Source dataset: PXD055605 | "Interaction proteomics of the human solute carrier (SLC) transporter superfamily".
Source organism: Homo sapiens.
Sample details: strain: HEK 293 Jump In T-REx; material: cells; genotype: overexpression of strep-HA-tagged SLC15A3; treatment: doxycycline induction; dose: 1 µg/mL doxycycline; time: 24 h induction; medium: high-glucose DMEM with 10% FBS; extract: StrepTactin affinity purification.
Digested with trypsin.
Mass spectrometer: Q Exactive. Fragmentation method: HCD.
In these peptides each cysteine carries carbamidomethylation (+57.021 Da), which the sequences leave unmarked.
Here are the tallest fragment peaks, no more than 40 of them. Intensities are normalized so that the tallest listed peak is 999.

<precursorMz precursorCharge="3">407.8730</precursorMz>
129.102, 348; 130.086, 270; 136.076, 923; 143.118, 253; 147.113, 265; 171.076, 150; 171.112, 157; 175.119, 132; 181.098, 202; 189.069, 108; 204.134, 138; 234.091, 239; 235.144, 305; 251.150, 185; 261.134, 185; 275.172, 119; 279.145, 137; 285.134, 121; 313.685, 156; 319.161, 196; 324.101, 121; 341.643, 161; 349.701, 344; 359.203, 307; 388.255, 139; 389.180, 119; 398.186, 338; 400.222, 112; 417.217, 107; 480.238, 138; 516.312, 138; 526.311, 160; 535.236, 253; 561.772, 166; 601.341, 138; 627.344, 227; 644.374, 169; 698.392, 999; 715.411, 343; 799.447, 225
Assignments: 136.076 = imm(Y), 175.119 = y1, 235.144 = a2, 324.101 = internal YC, 349.701 = y6²⁺, 359.203 = y3, 400.222 = y7²⁺, 480.238 = y8²⁺, 561.772 = y9²⁺, 601.341 = y5, 698.392 = y6, 799.447 = y7
Best match: VYCTPNKPSR - confident
Modified residues: only the fixed ones
Theoretical neutral mass: 1220.5972 Da
Precursor error: -0.0 ppm
Matched intensity: 42%
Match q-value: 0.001
Species: Homo sapiens
Measured neutral mass: 1220.597 Da
Residues whose order the peaks leave open: N6-K7, P8-S9